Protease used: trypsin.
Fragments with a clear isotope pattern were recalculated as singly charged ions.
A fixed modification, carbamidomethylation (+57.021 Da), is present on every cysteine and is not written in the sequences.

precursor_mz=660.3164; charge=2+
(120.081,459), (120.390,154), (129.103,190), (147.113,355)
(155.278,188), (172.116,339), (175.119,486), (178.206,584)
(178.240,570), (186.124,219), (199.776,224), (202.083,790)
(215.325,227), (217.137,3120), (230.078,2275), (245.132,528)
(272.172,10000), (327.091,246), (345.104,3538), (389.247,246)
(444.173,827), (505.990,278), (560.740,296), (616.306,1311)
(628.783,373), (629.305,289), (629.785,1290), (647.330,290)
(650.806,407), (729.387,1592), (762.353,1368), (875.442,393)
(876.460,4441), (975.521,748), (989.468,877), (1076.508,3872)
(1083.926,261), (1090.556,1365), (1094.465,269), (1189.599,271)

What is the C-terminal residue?
Arginine, R.

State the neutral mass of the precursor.
Multiplying (m/z − 1.00728) by 2 gives a neutral mass of 1318.618 Da.

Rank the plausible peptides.
NDDVFLQTDPR
Chance of being right: 99%
Other candidates: nothing close

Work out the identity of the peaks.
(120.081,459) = immonium F, (120.390,154) = n/a, (129.103,190) = n/a, (147.113,355) = n/a
(155.278,188) = n/a, (172.116,339) = n/a, (175.119,486) = y1, (178.206,584) = n/a
(178.240,570) = n/a, (186.124,219) = n/a, (199.776,224) = n/a, (202.083,790) = a2
(215.325,227) = n/a, (217.137,3120) = n/a, (230.078,2275) = b2, (245.132,528) = n/a
(272.172,10000) = y2, (327.091,246) = b3-H2O, (345.104,3538) = b3, (389.247,246) = n/a
(444.173,827) = b4, (505.990,278) = n/a, (560.740,296) = n/a, (616.306,1311) = y5
(628.783,373) = n/a, (629.305,289) = n/a, (629.785,1290) = n/a, (647.330,290) = n/a
(650.806,407) = n/a, (729.387,1592) = y6, (762.353,1368) = n/a, (875.442,393) = n/a
(876.460,4441) = y7, (975.521,748) = y8, (989.468,877) = n/a, (1076.508,3872) = n/a
(1083.926,261) = n/a, (1090.556,1365) = y9, (1094.465,269) = n/a, (1189.599,271) = n/a